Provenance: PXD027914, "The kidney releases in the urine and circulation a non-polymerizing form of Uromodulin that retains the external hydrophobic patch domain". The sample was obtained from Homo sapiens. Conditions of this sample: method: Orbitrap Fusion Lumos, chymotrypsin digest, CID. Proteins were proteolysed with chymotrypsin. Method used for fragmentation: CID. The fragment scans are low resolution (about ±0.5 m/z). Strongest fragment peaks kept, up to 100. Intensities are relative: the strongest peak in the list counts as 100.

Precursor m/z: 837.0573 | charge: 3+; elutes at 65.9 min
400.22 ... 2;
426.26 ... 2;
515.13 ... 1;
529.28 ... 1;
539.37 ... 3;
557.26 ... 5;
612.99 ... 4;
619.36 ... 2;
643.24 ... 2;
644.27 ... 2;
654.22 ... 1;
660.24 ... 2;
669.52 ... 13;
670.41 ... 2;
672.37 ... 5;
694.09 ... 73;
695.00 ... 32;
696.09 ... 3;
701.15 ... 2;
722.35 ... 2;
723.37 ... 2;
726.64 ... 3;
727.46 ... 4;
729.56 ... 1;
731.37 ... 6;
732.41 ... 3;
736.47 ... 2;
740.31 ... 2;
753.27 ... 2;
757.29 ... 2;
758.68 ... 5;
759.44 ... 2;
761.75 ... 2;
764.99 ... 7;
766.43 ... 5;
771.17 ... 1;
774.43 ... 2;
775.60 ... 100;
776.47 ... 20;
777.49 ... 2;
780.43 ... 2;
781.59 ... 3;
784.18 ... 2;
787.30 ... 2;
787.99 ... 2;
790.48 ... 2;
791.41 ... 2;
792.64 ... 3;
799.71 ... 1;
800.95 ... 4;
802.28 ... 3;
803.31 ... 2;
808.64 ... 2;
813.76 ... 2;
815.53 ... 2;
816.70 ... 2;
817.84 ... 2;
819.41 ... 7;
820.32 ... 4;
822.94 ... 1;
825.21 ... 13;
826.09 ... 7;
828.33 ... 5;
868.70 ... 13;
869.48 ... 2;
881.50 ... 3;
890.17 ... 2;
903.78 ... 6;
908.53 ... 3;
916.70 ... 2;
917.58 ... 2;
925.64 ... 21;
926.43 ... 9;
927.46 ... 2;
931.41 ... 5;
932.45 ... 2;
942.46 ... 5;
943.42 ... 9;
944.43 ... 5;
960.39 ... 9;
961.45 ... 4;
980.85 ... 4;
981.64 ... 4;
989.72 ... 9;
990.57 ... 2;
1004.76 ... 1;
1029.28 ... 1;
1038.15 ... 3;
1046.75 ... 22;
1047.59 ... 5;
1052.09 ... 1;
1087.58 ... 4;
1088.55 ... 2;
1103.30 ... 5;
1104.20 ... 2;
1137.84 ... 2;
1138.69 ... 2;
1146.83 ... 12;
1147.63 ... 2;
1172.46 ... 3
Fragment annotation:
y7 731.37
y8 802.28
y9 931.41
y11 1087.58
y13++ 669.52
y15++ 775.60
y16++ 825.21
y17++ 868.70
y18++ 925.64
y19++ 989.72
y20++ 1046.75
y22++ 1146.83
b9 960.39
b11 1172.46
b7-NH3 757.29
b9-NH3 943.42
y7 iso1 732.41
y8 iso1 803.31
y9 iso1 932.45
b9-NH3 iso1 944.43
b9 iso1 961.45
y11 iso1 1088.55
Leading candidate: GC(cam)SLNQNSVPDIHGVEAPAREGAM, secure
Elemental formula: C102H165N33O37S2; Monoisotopic mass: 2508.1486 Da; Precursor mass error: +0.6 ppm; Share of listed intensity explained: 44%; Protein match: Dystroglycan 1 (DAG1, Q14118); Residues: 263-286; Taxon: Homo sapiens; Residues the ladder does not order: G1-C2, S3-L4, P10-D11, I12-H13, G14-V15, P18-M24